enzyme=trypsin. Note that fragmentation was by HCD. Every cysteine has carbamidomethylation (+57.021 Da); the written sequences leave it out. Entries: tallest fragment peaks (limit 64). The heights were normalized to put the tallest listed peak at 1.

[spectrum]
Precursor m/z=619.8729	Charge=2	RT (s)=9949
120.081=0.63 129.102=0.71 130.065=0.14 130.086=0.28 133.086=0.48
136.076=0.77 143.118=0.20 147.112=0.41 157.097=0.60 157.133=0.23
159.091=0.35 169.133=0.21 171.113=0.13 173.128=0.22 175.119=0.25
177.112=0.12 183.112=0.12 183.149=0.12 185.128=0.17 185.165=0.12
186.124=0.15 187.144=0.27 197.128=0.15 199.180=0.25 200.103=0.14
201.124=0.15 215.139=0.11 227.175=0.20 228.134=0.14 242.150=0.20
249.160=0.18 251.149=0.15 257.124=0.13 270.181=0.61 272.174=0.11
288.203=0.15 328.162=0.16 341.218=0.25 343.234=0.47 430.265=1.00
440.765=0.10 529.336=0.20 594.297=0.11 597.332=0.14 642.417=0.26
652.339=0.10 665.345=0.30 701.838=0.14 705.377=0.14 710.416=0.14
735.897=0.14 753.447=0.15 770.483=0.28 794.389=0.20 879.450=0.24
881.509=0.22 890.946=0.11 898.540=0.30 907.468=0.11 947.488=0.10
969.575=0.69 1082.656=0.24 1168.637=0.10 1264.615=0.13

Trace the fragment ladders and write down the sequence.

The precursor is at m/z 619.8729, its charge is 2+, and its neutral mass is 1237.731 Da.

y series, read from the C-terminus, beginning at water plus a proton (19.018):
y1 147.112: +128.094 = K
y3 343.234: +196.122 = possibly P + V (order not shown)
y4 430.265: +87.031 = S
y5 529.336: +99.071 = V
y6 642.417: +113.081 = L/I
y7 770.483: +128.066 = Q
y8 898.540: +128.057 = Q
y9 969.575: +71.035 = A
y10 1082.656: +113.081 = L/I
Taking the last y ion from MH+ leaves 156.08 = possibly R, or G + V (order not shown)

b ions in order from the N-terminus, measured from a proton (1.007):
b ion 157.097: +156.090 = possibly R, or G + V (order not shown)
b ion 270.181: +113.084 = L/I
b ion 341.218: +71.037 = A
b ion 597.332: +256.114 = tentatively Q + Q
b ion 710.416: +113.084 = L/I

These steps get as far as (156.090 Da)LAQQLVS(196.122 Da)K, leaving the gaps open. L stands for leucine or isoleucine, which have the same mass.

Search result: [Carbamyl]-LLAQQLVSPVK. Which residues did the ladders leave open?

- [Carbamyl]-L: calculated 156.090, observed 156.090
- PV: calculated 196.121, observed 196.122
Calculated mass 1237.739 Da; observed 1237.731 Da.

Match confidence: firm, 99%
Marked peaks: 129.102 is a1, 130.086 is y1-NH3, 147.112 is y1, 157.097 is b1, 157.133 is internal LA-CO, 169.133 is internal PV-CO, 185.128 is internal LA, 197.128 is internal PV, 200.103 is internal AQ, 242.150 is internal QL, 257.124 is internal QQ, 270.181 is b2, 328.162 is internal AQQ, 341.218 is b3, 343.234 is y3, 430.265 is y4, 440.765 is y8-H2O 2+, 529.336 is y5, 597.332 is b5, 642.417 is y6, 710.416 is b6, 753.447 is y7-NH3, 770.483 is y7, 881.509 is y8-NH3, 898.540 is y8, 969.575 is y9, 1082.656 is y10